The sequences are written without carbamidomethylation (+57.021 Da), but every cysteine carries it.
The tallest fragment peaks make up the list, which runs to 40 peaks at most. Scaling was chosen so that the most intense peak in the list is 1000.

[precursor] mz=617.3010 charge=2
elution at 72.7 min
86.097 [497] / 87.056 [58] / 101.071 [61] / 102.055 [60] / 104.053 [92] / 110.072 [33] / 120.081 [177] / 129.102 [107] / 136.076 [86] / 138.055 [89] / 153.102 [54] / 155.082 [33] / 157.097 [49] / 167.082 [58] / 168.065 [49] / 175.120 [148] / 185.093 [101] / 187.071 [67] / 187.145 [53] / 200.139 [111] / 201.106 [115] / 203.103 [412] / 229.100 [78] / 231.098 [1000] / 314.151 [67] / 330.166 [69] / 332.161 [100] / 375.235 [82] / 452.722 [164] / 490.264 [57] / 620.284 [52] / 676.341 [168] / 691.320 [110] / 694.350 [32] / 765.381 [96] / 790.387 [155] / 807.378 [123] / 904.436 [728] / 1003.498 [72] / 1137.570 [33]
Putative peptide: TEVPMWDLSR
Chance of being right: 0.99
Other contenders: none
Error: +1.2 ppm | Bonds covered: 7 of 9 | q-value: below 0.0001 | Protein: Allophanate hydrolase subunit 2 (Pden_0322, A1AYU2) | Residues: 184-193 | Protein's organism: Paracoccus denitrificans | Order not fixed by the main ion series: T1-E2, L8-S9
Ions assigned:
86.097	imm. L/I
102.055	imm. E
104.053	imm. M
175.120	y1
201.106	internal PM-28
203.103	a2
229.100	internal PM
231.098	b2
330.166	b3
375.235	y3
452.722	y7^2+
490.264	y4
676.341	y5
807.378	y6
904.436	y7
1003.498	y8

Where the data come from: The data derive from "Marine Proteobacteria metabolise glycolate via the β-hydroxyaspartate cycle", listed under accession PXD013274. Origin (species): Paracoccus denitrificans PD1222. Sample details: strain: PD1222; material: cells; time: mid-exponential phase; extract: SDS lysate, tryptic peptides (SP3). Protease for the digest: trypsin. Instrument for these spectra: Q Exactive.